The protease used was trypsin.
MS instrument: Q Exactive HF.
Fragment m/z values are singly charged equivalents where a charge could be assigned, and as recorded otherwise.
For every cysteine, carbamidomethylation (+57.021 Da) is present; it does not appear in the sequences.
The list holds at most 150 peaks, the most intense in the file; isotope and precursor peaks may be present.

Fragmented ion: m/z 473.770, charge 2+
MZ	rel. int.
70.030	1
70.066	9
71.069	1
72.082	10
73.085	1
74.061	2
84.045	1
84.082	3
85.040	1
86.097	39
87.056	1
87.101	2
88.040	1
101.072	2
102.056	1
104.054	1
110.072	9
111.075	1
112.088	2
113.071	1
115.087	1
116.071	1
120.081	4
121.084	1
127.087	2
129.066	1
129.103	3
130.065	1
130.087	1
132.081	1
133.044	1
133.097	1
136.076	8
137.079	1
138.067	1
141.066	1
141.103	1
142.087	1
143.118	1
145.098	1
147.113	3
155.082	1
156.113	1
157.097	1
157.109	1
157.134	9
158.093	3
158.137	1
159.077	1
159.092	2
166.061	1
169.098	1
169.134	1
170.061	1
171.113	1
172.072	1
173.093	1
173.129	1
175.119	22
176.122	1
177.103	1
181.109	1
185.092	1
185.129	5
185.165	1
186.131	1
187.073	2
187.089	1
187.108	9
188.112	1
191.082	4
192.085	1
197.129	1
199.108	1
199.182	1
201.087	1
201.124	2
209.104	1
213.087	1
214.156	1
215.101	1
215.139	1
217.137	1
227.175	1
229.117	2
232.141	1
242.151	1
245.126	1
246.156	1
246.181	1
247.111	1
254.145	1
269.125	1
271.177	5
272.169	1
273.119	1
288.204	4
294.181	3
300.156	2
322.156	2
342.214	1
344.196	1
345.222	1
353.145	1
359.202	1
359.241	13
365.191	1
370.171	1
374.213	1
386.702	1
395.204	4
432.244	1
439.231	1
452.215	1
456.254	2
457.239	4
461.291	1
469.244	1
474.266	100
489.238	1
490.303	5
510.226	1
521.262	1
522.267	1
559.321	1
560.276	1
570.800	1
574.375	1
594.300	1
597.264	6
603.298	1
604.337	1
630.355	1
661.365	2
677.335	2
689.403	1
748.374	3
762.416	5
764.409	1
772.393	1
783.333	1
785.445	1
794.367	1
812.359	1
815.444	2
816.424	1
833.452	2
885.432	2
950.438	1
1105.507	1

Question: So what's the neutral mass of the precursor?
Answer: It comes to 945.525 Da, via (m/z − 1.00728) × 2.

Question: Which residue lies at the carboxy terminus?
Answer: Lysine (K)

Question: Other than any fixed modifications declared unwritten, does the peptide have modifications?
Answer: No, there is none to report.

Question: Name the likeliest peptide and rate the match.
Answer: {"LATGNPVFK": "firm, 99%"}

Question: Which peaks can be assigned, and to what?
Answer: 70.066 is immonium P | 71.069 is immonium P isotope | 72.082 is immonium V | 73.085 is immonium V isotope | 74.061 is immonium T | 84.082 is immonium K-NH3 | 86.097 is immonium L/I | 87.056 is immonium N | 87.101 is immonium L/I isotope | 120.081 is immonium F | 121.084 is immonium F isotope | 129.103 is y1-H2O+ | 130.087 is y1-NH3+ | 147.113 is y1+ | 157.134 is a2+ | 158.137 is a2+ isotope | 185.129 is b2+ | 186.131 is b2+ isotope | 269.125 is internal-GNP | 273.119 is internal-TGN | 294.181 is y2+ | 344.196 is internal-PVF | 370.171 is internal-TGNP | 439.231 is b5-H2O+ | 457.239 is b5+ | 490.303 is y4+ | 604.337 is y5+ | 661.365 is y6+ | 762.416 is y7+ | 815.444 is y8-H2O+ | 816.424 is y8-NH3+ | 833.452 is y8+

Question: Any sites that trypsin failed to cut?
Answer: Missed cleavages: none.

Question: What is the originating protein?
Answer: NADH-quinone oxidoreductase subunit D (nqo3, A0ABY3Z3V3), residues 222 to 230.

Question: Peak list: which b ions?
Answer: b2 and b5.